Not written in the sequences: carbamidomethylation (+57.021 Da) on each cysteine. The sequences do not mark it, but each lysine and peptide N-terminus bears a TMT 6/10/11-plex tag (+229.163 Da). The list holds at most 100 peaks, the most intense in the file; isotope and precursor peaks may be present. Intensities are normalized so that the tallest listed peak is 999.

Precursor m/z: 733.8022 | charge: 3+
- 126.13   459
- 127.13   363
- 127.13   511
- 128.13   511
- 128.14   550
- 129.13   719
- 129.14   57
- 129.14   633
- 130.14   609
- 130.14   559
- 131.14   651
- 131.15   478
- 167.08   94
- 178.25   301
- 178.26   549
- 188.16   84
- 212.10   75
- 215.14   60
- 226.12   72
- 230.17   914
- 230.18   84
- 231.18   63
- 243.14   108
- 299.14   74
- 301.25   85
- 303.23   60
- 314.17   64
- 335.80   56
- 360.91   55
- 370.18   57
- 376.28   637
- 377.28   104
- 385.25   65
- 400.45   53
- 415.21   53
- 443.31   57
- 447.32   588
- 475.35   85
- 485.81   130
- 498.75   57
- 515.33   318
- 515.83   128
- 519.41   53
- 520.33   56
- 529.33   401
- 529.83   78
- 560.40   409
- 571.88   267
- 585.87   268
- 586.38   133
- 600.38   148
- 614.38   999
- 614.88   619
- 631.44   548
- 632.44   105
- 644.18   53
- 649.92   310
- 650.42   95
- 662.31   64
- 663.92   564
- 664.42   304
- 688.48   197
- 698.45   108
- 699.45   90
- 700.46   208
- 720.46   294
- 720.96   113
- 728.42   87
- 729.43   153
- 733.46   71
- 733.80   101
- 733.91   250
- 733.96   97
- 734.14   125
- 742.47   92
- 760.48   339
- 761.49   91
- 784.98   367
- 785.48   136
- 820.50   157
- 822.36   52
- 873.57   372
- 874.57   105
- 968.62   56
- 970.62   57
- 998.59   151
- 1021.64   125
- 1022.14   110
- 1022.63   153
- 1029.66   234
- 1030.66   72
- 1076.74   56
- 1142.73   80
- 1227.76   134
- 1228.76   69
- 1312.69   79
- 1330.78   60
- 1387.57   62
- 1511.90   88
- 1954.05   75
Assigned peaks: reporter ion = 126.13, reporter ion = 127.13, reporter ion = 127.13, reporter ion = 128.13, reporter ion = 128.14, reporter ion = 129.13, reporter ion = 129.14, reporter ion = 129.14, reporter ion = 130.14, reporter ion = 130.14, reporter ion = 131.14, reporter ion = 131.15, int(LE-CO) = 215.14, int(PQ) = 226.12, whole tag = 230.17, whole tag M+1 = 231.18, int(LE) = 243.14, a1 = 303.23, int(LEA) = 314.17, int(PQGS) = 370.18, y1 = 376.28, y1 M+1 = 377.28, y2 = 447.32, b5++ = 485.81, y8++ = 515.33, y8++ M+1 = 515.83, b6-H2O++ = 520.33, b6++ = 529.33, b6++ M+1 = 529.83, y3 = 560.40, y9++ = 571.88, b7++ = 585.87, b7++ M+1 = 586.38, b8++ = 614.38, b8++ M+1 = 614.88, y4 = 631.44, y4 M+1 = 632.44, b9++ = 663.92, b9++ M+1 = 664.42, b2 = 688.48, b10++ = 720.46, b10++ M+1 = 720.96, p+++ = 733.80, p+++ M+1 = 734.14, y5-H2O = 742.47, y5 = 760.48, y5 M+1 = 761.49, b11++ = 784.98, b11++ M+1 = 785.48, b12++ = 820.50, y6 = 873.57, y6 M+1 = 874.57, b5 = 970.62, y8 = 1029.66, y8 M+1 = 1030.66, b8 = 1227.76, b8 M+1 = 1228.76, y13 = 1511.90
Ranking:
1. TKPQGSLGVLEALAK	0.99
Modifications: only the fixed ones
Chemical formula: C91[13C]12H178N21[15N]3O27
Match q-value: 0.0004
From protein: Nicotinate-nucleotide--dimethylbenzimidazole phosphoribosyltransferase (cobT, B8G2F3)
Taxon: Desulfitobacterium hafniense
Neutral mass: 2198.385 Da
Peptide ends: one end was not made by the enzyme
Stretches of unproven order: T1-K2, P3-G5

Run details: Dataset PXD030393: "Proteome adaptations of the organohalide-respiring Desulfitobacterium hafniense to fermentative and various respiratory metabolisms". Sample origin: Desulfitobacterium hafniense DCB-2. Experimental condition: strain: DCB-2; material: cells; extract: OFF-Gel peptide fraction; fraction: 12. The proteins were cleaved with trypsin. The instrument in this experiment was Orbitrap Fusion Lumos; ions were fragmented by HCD.